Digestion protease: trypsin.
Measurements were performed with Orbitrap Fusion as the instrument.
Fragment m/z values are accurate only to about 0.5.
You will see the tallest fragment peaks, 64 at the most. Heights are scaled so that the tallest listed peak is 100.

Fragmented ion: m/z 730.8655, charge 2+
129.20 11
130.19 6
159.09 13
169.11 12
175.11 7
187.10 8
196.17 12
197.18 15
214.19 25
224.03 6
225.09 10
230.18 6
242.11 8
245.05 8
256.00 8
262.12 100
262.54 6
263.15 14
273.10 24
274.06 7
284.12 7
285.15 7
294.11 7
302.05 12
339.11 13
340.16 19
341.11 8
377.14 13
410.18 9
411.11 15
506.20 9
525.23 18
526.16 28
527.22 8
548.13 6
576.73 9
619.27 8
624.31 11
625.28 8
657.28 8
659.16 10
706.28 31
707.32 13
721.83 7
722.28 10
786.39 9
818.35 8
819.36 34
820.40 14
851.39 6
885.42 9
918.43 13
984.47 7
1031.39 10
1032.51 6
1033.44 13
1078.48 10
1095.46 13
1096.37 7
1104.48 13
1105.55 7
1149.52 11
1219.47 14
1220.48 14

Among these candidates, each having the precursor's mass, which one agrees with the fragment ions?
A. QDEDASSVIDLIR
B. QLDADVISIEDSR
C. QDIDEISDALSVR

B (QLDADVISIEDSR).

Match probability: 0.99
Identified fragments: [(175.11, "y1"), (214.19, "a2"), (224.03, "b2-H2O"), (225.09, "b2-NH3"), (242.11, "b2"), (245.05, "y2-NH3"), (262.12, "y2"), (339.11, "b3-H2O"), (340.16, "b3-NH3"), (377.14, "y3"), (410.18, "b4-H2O"), (411.11, "b4-NH3"), (506.20, "y4"), (525.23, "b5-H2O"), (526.16, "b5-NH3"), (527.22, "b5-NH3 iso1"), (619.27, "y5"), (624.31, "b6-H2O"), (706.28, "y6"), (707.32, "y6 iso1"), (721.83, "prec-H2O^2"), (819.36, "y7"), (820.40, "y7 iso1"), (918.43, "y8"), (1033.44, "y9"), (1104.48, "y10"), (1105.55, "y10 iso1"), (1219.47, "y11")]